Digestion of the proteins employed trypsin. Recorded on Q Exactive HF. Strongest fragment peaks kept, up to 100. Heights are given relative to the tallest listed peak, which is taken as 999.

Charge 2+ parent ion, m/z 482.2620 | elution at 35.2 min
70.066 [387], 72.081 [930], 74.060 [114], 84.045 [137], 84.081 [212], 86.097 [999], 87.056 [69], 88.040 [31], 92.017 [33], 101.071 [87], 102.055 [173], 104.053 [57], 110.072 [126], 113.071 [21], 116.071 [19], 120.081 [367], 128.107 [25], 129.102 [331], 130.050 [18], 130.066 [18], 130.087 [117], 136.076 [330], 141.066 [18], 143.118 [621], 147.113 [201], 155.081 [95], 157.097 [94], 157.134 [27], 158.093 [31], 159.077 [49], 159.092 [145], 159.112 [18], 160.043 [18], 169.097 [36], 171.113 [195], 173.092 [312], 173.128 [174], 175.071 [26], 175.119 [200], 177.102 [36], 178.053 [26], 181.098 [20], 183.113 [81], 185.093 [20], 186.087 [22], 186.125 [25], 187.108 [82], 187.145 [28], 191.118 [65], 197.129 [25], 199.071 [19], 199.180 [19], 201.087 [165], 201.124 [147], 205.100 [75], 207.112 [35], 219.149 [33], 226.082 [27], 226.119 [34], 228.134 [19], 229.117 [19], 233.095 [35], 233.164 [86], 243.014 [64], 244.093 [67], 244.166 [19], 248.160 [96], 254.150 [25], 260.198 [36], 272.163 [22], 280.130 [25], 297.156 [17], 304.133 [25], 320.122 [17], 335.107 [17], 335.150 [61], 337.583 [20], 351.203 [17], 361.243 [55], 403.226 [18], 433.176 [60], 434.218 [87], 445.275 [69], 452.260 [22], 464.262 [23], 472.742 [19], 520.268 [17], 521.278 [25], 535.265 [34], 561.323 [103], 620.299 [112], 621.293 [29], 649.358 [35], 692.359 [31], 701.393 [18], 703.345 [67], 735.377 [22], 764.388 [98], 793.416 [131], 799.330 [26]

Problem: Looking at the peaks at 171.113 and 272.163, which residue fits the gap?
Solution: That is a gap of 101.050, so it matches threonine (T) (residue mass 101.048).

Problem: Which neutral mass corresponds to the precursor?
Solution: The m/z less the proton mass (1.00728), all multiplied by 2, is 962.509 Da.

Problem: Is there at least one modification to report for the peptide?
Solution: Nope.

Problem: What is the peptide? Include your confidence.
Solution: AVTMAEITK
Estimated probability: 98%
Next best: -

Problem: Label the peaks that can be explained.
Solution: [(72.081, "Imm-V"), (74.060, "Imm-T"), (84.045, "Imm-E-H2O"), (84.081, "Imm-K-NH3"), (86.097, "Imm-L/I"), (102.055, "Imm-E"), (104.053, "Imm-M"), (129.102, "y(1)-H2O"), (130.087, "y(1)-NH3"), (143.118, "a(2)"), (147.113, "y(1)"), (171.113, "b(2)"), (244.166, "a(3)"), (248.160, "y(2)"), (254.150, "b(3)-H2O"), (272.163, "b(3)"), (304.133, "internal TMA"), (361.243, "y(3)"), (433.176, "internal TMAE"), (561.323, "y(5)"), (692.359, "y(6)"), (793.416, "y(7)")]

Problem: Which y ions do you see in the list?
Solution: y1, y2, y3, y5, y6 and y7.

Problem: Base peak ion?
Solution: m/z 86.097 corresponds to Imm-L/I, i.e. the immonium ion of leucine or isoleucine.

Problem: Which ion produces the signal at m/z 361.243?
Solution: That's y(3) at m/z 361.243, in other words the last 3 residues (ITK), charge 1+.

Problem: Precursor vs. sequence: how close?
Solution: Since the calculated m/z is 482.2626, the error works out to -1.3 ppm.